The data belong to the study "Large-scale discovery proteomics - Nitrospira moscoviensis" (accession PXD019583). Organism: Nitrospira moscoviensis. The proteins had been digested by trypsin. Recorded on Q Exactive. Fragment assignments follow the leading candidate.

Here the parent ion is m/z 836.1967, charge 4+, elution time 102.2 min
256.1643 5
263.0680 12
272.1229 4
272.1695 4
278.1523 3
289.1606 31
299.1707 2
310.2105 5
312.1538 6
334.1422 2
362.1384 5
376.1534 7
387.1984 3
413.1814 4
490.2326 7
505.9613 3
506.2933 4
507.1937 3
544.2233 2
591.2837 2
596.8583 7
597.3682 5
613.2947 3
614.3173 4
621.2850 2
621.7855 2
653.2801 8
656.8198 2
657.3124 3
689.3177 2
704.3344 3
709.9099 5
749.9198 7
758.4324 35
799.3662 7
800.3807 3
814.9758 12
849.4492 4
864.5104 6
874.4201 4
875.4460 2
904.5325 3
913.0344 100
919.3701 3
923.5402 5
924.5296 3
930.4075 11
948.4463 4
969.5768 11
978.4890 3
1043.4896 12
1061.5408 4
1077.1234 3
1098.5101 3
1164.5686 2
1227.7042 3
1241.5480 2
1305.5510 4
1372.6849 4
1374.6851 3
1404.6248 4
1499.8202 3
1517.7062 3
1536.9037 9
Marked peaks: int. M(ox)D 263.0680 | y3 289.1606 | int. VIP 310.2105 | int. M(ox)DV 362.1384 | int. IM(ox)D 376.1534 | b4 387.1984 | int. PEW 413.1814 | y14(3+) 505.9613 | y14(3+) 13C 506.2933 | int. MIM(ox)D 507.1937 | int. PEWM 544.2233 | y11(2+) 596.8583 | b6 613.2947 | y6 614.3173 | b11(2+) 653.2801 | y13(2+) 709.9099 | y14-NH3(2+) 749.9198 | y14(2+) 758.4324 | b7 799.3662 | y15(2+) 814.9758 | y16(2+) 864.5104 | y17-NH3(2+) 904.5325 | y17(2+) 913.0344 | y9 923.5402 | b8 930.4075 | y18(2+) 969.5768 | b9 1043.4896 | b11 1305.5510 | b12 1404.6248 | b13 1517.7062
Top candidate: SGNKPEWMIM(ox)DVIPVLPPELRPLVPLDGGR
ID confidence: 98%
Modified residues: oxidation on M10
Elemental formula: C151H245N39O42S2
Theoretical neutral mass: 3340.7676 Da
Share of listed intensity explained: 74%
Bonds covered: 16 of 29
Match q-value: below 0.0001
Protein match: DNA-directed RNA polymerase subunit beta' (rpoC, A0A0K2G9J9)
Precursor neutral mass: 3340.758 Da
Residues whose order the peaks leave open: S1-K4, P5-E6, M10-D11, P18-E19, L20-R21, P22-V24, P25-D27, G28-R30